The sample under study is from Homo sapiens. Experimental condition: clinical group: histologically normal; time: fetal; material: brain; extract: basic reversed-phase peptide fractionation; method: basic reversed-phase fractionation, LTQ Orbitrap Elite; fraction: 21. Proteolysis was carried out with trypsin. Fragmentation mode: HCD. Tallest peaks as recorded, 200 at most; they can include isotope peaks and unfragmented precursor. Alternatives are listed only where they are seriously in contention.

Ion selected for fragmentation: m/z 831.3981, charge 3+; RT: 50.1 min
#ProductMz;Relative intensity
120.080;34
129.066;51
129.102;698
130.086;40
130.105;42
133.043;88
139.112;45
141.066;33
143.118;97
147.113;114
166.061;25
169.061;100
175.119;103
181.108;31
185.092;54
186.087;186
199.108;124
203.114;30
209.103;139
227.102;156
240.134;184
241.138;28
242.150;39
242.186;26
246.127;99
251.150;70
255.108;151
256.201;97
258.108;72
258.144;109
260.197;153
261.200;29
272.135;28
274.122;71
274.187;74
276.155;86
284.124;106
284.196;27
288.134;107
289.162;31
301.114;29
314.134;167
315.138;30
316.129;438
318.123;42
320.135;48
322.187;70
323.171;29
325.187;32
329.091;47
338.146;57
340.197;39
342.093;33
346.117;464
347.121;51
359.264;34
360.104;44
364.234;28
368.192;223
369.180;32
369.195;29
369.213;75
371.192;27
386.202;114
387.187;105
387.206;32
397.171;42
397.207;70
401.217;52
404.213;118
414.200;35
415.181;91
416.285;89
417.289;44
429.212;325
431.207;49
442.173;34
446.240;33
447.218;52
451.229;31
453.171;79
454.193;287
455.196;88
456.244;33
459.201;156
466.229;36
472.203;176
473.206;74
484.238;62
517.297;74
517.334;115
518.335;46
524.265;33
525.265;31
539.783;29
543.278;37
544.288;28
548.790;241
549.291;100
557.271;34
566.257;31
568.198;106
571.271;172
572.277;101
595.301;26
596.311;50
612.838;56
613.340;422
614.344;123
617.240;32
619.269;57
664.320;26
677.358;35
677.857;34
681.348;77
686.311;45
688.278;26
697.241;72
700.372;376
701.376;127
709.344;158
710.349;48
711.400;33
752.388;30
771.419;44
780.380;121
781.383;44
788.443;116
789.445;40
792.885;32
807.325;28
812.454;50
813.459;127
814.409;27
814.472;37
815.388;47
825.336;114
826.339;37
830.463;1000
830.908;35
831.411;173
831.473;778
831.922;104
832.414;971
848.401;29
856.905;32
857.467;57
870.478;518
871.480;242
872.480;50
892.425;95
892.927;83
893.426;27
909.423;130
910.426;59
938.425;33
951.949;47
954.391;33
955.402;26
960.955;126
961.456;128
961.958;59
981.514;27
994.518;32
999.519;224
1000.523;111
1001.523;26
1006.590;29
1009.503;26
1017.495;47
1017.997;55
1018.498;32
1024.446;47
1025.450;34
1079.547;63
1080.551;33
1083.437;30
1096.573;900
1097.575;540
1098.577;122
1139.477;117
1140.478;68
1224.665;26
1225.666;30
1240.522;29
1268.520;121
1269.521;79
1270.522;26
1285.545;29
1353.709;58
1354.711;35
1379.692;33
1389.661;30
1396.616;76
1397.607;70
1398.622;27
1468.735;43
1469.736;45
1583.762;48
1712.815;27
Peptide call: GQC(+57.02)IIHAEN(+0.98)DEKPEGLSPNLNR, 0.99
PTMs: carbamidomethylation on C3 and deamidation on N9 | Chemical formula: C103H166N32O38S | Theoretical neutral mass: 2491.1762 Da | Mass error: -1.5 ppm | Bonds covered: 18 of 21 | Neutral mass: 2491.172 Da | Residues the ladder does not order: G1-Q2, P18-L20
Fragment annotation:
133.043,imm(C(cam))
169.061,b2-17
175.119,y1
181.108,internal HA-28
185.092,internal SP
186.087,b2
199.108,internal PE-28
209.103,internal HA
227.102,internal PE
240.134,internal EK-18
241.138,internal EK-18 13C
246.127,internal C(+57.02)I-28
251.150,internal IH
258.144,internal EK
272.135,y2-17
274.122,internal C(+57.02)I
284.124,internal PEG
289.162,y2
318.123,a3
320.135,internal HAE-18
322.187,internal IHA
325.187,internal PNL
329.091,b3-17
338.146,internal HAE
342.093,internal EN(+0.98)D-18
346.117,b3
347.121,b3 13C
360.104,internal EN(+0.98)D
364.234,internal IIH
387.187,internal EGLS
387.206,internal C(+57.02)II
397.207,internal PEGL
431.207,a4
442.173,b4-17
451.229,internal IHAE
453.171,internal HAEN(+0.98)
459.201,b4
484.238,internal EKPE
524.265,internal C(+57.02)IIH
539.783,y10-18^2+
548.790,y10^2+
549.291,y10^2+ 13C
596.311,y5-17
612.838,y11^2+
613.340,y5
614.344,y5 13C
677.358,y12^2+
677.857,y12^2+ 13C
681.348,a6
700.372,y6
701.376,y6 13C
709.344,b6
710.349,b6 13C
752.388,a7
780.380,b7
781.383,b7 13C
813.459,y7
848.401,y15-17^2+
856.905,y15^2+
870.478,y8
871.480,y8 13C
872.480,y8 13C2
892.425,y16^2+
892.927,y16^2+ 13C
893.426,y16^2+ 13C2
909.423,b8
910.426,b8 13C
951.949,y17-18^2+
960.955,y17^2+
961.456,y17^2+ 13C
961.958,y17^2+ 13C2
981.514,y9-18
999.519,y9
1000.523,y9 13C
1001.523,y9 13C2
1017.495,y18^2+
1017.997,y18^2+ 13C
1018.498,y18^2+ 13C2
1024.446,b9
1025.450,b9 13C
1079.547,y10-17
1080.551,y10-17 13C
1096.573,y10
1097.575,y10 13C
1098.577,y10 13C2
1139.477,b10
1140.478,b10 13C
1224.665,y11
1225.666,y11 13C
1240.522,a11
1268.520,b11
1269.521,b11 13C
1270.522,b11 13C2
1353.709,y12
1354.711,y12 13C
1396.616,b12
1468.735,y13
1469.736,y13 13C
1583.762,y14
1712.815,y15